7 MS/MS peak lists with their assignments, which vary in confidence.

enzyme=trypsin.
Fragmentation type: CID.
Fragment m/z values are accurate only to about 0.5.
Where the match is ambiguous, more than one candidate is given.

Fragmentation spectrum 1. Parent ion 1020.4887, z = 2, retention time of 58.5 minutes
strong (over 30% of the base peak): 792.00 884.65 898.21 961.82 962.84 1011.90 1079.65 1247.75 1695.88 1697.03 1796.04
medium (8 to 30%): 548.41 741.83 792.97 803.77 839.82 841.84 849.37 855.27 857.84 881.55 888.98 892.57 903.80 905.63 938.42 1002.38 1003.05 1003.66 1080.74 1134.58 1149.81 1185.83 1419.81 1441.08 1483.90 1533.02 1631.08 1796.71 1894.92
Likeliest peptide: LAGEGEAGEHGAPAGDLYVQV, probability 80%
Peaks accounted for:
- y9, 961.82
- y15, 1483.90
- b12, 1079.65
- b14, 1247.75
- b16, 1419.81
- b18, 1695.88
- b19++, 898.21
- precursor-H2O++, 1011.90
- b12 isotope, 1080.74
- b18 isotope, 1697.03

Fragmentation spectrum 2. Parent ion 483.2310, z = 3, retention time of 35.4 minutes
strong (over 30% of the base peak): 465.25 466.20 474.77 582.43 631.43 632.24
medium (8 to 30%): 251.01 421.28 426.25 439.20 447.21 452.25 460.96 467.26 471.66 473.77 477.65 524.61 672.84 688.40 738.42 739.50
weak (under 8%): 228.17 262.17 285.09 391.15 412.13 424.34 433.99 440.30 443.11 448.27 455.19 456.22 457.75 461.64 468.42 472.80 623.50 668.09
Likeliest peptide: NAVDN(+0.98)ASREVESR, probability 95%
Modified residues: deamidation on N5
Precursor mass error: +0.9 ppm
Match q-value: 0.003
Peaks accounted for:
- y2, 262.17
- y3, 391.15
- y9++, 524.61
- y10++, 582.43
- y11++, 632.24
- b3, 285.09

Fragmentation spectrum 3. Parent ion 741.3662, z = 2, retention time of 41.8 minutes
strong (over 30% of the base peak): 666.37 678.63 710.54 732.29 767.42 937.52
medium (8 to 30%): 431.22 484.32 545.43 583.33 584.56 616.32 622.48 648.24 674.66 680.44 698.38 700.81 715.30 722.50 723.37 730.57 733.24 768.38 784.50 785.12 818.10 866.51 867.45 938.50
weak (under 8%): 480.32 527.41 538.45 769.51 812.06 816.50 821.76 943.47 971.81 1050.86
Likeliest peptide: TN(+0.98)NTLAVTGEAFSR, probability 45%; TNN(+0.98)TLAVTGEAFSR, probability 40%
Peaks accounted for for the first candidate:
- y4, 480.32
- y6, 666.37
- y7, 767.42
- y8, 866.51
- y9, 937.52
- b5, 545.43
- b6, 616.32
- b7, 715.30
- b8, 816.50
- b5-H2O, 527.41
- b7-NH3, 698.38
- precursor-H2O++, 732.29
- y7 isotope, 768.38
- y8 isotope, 867.45
- y9 isotope, 938.50

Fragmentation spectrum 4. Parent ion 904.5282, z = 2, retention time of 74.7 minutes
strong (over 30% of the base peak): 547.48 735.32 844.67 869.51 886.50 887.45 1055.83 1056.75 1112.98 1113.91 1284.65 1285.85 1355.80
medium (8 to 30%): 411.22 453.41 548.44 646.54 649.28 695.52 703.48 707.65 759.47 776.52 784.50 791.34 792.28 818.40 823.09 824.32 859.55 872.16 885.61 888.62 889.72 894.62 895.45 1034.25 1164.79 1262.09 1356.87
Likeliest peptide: LIILANGGPQ(+0.98)ALVQIMR, probability 50%; LIILAN(+0.98)GGPQALVQIMR, probability 45%
Peaks accounted for for the first candidate:
- y4, 547.48
- y5, 646.54
- y6, 759.47
- y9, 1056.75
- y12, 1284.65
- y13, 1355.80
- y14++, 735.32
- b4, 453.41
- b7, 695.52
- b13, 1262.09
- precursor-H2O++, 895.45
- y4 isotope, 548.44
- y13 isotope, 1356.87

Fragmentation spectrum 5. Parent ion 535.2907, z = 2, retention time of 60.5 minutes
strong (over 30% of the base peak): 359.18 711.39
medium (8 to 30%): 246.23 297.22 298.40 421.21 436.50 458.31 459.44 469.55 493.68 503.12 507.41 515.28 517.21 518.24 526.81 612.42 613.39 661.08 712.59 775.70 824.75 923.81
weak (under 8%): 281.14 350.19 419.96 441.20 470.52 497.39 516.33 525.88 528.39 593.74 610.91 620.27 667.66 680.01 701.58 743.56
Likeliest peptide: FFPGYVLVQ, probability 95%
Modified residues: none
Precursor mass error: +2.3 ppm
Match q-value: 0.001
Peaks accounted for:
- y2, 246.23
- y3, 359.18
- y4, 458.31
- y7, 775.70
- b5, 612.42
- b6, 711.39
- b7, 824.75
- b8, 923.81
- b6 isotope, 712.59

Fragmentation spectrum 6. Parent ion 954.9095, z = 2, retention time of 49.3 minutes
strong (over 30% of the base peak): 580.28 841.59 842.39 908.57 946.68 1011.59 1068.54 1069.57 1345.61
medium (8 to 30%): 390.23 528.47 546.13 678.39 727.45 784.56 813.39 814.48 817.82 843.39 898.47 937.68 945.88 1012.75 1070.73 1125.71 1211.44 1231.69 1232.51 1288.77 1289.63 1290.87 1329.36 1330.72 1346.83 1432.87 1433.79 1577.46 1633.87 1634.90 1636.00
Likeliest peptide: EIM(+15.99)KAYEEDYGSSLEE, probability 35%
Peaks accounted for:
- y7, 784.56
- b9, 1125.71
- b10, 1288.77
- b11, 1345.61
- b12, 1432.87
- y3 or b3, 390.23
- precursor-H2O++, 945.88
- b10 isotope, 1289.63
- b12 isotope, 1433.79

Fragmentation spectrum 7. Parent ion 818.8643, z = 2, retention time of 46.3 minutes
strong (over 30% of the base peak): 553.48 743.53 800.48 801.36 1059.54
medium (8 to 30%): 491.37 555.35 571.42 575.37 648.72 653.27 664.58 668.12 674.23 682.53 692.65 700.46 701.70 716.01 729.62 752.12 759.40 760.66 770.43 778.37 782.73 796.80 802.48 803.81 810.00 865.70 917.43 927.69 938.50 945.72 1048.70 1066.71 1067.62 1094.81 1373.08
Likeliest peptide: ATIDGLENMNSPEM(+15.99)V, probability 55%
Peaks accounted for:
- y4, 491.37
- y6, 692.65
- y9, 1066.71
- b6, 571.42
- b7, 700.46
- b9, 945.72
- b10, 1059.54
- b6-H2O, 553.48
- b7-H2O, 682.53
- b9-H2O, 927.69
- precursor-H2O++, 810.00
- y9 isotope, 1067.62